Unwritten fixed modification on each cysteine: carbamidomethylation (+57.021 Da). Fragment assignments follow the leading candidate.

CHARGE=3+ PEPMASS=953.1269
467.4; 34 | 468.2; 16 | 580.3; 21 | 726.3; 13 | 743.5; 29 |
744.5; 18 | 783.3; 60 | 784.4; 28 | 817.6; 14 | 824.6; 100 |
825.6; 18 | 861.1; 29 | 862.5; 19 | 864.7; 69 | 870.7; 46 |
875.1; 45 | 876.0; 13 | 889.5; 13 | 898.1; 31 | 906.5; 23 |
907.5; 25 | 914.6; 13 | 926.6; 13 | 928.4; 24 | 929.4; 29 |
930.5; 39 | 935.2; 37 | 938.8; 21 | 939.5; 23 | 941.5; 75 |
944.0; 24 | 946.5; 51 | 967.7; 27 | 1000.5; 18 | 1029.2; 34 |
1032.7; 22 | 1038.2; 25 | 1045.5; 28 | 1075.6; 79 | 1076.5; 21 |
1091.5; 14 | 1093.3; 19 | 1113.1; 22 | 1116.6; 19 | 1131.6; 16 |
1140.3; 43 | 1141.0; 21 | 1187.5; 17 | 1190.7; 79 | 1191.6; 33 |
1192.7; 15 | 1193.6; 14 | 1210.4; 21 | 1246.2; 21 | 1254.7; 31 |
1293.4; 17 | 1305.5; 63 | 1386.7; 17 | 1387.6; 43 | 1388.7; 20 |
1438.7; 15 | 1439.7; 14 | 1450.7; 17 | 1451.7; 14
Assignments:
m/z 726.3: y6
m/z 783.3: y7
m/z 946.5: y8
m/z 1045.5: y9
m/z 1116.6: y10
m/z 1187.5: y11
m/z 824.6: y15 2+
m/z 875.1: y16 2+
m/z 967.7: y18 2+
m/z 1075.6: y20 2+
m/z 1140.3: y21 2+
m/z 1190.7: y22 2+
m/z 1254.7: y23 2+
m/z 1305.5: y24 2+
m/z 870.7: y24 3+
m/z 1210.4: b11
m/z 1038.2: b19 2+
m/z 928.4: y8-H2O
m/z 929.4: y8-NH3
m/z 1091.5: b10-H2O
m/z 862.5: b16-H2O 2+
m/z 898.1: b17-H2O 2+
m/z 1029.2: b19-H2O 2+
m/z 784.4: y7 13C
Sequence: TFTQTESEGQTPLHIAAVYGSYETAR
Probability: 99%
Modifications: none; Formula: C125H189N33O44; Calculated monoisotopic mass: 2856.3566 Da; Mass error: +0.8 ppm; Explained intensity: 49%; Cleavages seen: 14 of 25; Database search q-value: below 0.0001; Precursor neutral mass: 2856.359 Da

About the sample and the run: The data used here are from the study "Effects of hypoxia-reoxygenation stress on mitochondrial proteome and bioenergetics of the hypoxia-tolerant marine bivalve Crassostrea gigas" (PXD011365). The analysed material came from Magallana gigas. Experimental condition: material: gill mitochondria; extract: phosphoprotein-enriched mitochondrial proteins. The sample was digested using trypsin. Expect fragment mass errors of up to 0.5 m/z.